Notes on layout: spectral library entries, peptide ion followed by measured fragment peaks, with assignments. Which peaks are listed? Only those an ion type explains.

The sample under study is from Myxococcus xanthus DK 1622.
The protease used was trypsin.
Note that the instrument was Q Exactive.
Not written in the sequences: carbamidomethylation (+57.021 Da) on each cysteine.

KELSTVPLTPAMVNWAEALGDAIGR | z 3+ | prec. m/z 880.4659
183.149 23 internal-PL-CO
211.144 23 internal-PL
232.141 31 y2
273.134 8 internal-NW-CO
300.137 15 internal-PAM
301.130 9 internal-NW
312.192 27 internal-PLT
345.225 10 y3
399.204 10 internal-PAMV
416.262 40 y4
513.249 11 internal-PAMVN
531.289 18 y5
569.335 9 b11^2
588.310 100 y6
611.324 8 internal-PLTPAM
630.384 8 a6
640.367 18 b6-H2O
658.377 71 b6
701.399 63 y7
772.432 56 y8
868.514 14 b8
901.473 77 y9
951.551 14 b9-H2O
969.561 42 b9
972.511 89 y10
1137.651 17 b11
1158.591 34 y11
1268.694 15 b12
1272.635 43 y12
1367.760 10 b13
1371.710 14 y13
1481.806 15 b14
1670.830 9 y16
Certainty: almost certain